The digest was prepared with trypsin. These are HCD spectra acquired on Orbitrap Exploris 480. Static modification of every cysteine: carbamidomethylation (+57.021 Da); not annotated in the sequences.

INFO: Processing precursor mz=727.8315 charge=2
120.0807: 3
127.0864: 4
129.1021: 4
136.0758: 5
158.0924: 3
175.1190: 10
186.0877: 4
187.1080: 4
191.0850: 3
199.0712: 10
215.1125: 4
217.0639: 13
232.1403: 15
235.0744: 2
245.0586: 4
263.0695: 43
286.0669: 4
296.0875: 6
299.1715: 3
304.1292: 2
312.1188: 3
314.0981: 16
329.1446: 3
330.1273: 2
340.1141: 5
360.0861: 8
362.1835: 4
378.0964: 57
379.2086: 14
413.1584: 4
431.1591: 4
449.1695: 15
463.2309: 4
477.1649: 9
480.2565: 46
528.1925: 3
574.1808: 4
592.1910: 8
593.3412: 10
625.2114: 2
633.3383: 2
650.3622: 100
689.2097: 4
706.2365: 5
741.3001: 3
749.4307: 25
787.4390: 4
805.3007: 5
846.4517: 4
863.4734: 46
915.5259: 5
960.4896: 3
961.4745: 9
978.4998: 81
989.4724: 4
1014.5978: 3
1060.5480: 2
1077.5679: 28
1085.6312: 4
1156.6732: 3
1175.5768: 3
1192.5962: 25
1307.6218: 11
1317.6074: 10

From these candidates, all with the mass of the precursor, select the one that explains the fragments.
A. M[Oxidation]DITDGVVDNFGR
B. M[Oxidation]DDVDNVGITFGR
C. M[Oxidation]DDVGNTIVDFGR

The peptide is M[Oxidation]DDVDNVGITFGR (B). Totals of matched b and y ions: 6 for A, 18 for B and 10 for C.

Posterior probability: 0.99
Annotated peaks:
- y1, 175.1190
- y2, 232.1403
- y3, 379.2086
- y4, 480.2565
- y5, 593.3412
- y6, 650.3622
- y7, 749.4307
- y8, 863.4734
- y9, 978.4998
- y10, 1077.5679
- y11, 1192.5962
- y12, 1307.6218
- b2, 263.0695
- b3, 378.0964
- b4, 477.1649
- b5, 592.1910
- b6, 706.2365
- b7, 805.3007
- y1-NH3, 158.0924
- y2-NH3, 215.1125
- y3-NH3, 362.1835
- y4-NH3, 463.2309
- y6-NH3, 633.3383
- y8-NH3, 846.4517
- y9-H2O, 960.4896
- y9-NH3, 961.4745
- y10-NH3, 1060.5480
- y11-NH3, 1175.5768
- b2-CH4SO, 199.0712
- b2-H2O, 245.0586
- b3-CH4SO, 314.0981
- b3-H2O, 360.0861
- b5-CH4SO, 528.1925
- b5-H2O, 574.1808
- b6-NH3, 689.2097
- b7-CH4SO, 741.3001
- a2, 235.0744
- a4, 449.1695
- internal-VDN, 329.1446
- internal-DDV, 330.1273
- F immonium, 120.0807